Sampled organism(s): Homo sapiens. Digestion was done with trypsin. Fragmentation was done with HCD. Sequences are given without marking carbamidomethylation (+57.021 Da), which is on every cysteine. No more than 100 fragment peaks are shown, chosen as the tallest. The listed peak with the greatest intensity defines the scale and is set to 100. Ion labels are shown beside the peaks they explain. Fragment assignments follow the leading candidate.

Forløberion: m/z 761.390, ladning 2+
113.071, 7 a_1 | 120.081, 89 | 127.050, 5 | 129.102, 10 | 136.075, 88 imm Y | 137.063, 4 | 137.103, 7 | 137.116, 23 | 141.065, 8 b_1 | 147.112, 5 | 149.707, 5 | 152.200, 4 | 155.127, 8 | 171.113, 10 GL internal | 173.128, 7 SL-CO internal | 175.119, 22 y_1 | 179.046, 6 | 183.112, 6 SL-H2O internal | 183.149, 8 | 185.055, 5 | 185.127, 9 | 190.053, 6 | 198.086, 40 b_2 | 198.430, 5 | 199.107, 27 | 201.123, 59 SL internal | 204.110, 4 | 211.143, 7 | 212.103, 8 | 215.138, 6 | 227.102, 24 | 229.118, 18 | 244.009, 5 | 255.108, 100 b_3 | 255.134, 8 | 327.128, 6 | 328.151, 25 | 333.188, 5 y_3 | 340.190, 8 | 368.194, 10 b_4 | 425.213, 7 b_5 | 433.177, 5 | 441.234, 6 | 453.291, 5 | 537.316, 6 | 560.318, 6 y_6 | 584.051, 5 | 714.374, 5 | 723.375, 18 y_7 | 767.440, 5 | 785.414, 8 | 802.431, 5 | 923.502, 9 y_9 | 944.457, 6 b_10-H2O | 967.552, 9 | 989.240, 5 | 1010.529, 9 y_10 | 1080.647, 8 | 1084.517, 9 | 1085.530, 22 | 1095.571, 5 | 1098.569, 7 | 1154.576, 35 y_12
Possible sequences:
- (carb)-PGGLGSSSLYGLGASR	99%
Modified residues: carbamylation on the N-terminus; Share of listed intensity explained: 50%; Organism: Homo sapiens